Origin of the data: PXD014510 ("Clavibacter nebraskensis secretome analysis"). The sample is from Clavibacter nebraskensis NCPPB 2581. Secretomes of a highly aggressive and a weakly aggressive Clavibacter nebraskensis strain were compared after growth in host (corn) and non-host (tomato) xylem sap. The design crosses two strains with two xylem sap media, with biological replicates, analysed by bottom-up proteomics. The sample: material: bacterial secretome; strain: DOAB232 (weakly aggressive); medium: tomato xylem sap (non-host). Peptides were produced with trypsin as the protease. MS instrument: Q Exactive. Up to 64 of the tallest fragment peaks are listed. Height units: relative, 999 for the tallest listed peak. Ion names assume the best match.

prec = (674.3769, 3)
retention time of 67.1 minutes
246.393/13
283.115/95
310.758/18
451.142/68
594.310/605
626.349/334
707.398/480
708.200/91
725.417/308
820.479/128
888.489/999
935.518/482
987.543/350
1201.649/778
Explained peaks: y_6 594.31, y_7 +L 707.40, y_8 +I 820.48, y_9 +D 935.52, b_7 626.35, b_8 +V 725.42, b_9 +Y 888.49, b_10 +V 987.54, b_12 +VD 1201.65
Candidate peptides:
1. VPAGSTLVYVVDILGTSTTK: very likely, 90%
Formula: C91H153N21O30 | Bond coverage: 8 of 19 | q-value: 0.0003 | Protein match: peptidylprolyl isomerase (CMN_01669, A0AAI8ZIK4)